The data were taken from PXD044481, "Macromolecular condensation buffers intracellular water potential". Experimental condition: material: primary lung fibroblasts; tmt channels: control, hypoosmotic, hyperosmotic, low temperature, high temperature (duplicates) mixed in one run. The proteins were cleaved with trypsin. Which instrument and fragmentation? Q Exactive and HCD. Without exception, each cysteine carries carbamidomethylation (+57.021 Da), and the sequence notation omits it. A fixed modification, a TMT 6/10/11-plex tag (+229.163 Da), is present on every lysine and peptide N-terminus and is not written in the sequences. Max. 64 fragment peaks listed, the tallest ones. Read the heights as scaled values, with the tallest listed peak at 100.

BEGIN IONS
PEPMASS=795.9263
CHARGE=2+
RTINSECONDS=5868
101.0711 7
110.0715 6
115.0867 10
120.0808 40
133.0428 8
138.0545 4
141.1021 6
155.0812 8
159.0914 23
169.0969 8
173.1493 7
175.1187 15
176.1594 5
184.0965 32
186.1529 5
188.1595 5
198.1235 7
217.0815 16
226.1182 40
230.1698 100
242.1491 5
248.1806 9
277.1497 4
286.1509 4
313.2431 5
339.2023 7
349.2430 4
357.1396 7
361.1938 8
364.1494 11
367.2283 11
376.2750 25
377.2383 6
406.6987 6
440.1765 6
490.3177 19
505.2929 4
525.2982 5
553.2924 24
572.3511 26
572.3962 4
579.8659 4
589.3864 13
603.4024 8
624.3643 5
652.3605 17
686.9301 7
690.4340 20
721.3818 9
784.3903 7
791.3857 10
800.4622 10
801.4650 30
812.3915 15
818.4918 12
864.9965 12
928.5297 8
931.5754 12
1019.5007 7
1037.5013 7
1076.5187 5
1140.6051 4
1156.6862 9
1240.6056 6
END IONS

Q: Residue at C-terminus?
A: Arginine [R].

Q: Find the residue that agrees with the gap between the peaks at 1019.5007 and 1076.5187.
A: That is a gap of 57.0180, so it matches glycine (G) (residue mass 57.0215).

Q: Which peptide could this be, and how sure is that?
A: FQNGDIDGVLQR
Confidence in the match: high, 99%
Other candidates: none close

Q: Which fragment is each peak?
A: {"immonium Q": 101.0711, "immonium F": 120.0808, "y1": 175.1187, "intact tag": 230.1698, "y2-NH3": 286.1509, "a1": 349.2430, "b1": 377.2383, "b2": 505.2929, "y5": 572.3511, "b5": 791.3857, "y7": 800.4622, "b7": 1019.5007, "b8": 1076.5187}

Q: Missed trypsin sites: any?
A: No missed cleavages.

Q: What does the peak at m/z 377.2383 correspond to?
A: m/z 377.2383 corresponds to b1, i.e. the first residue (F), charge 1+.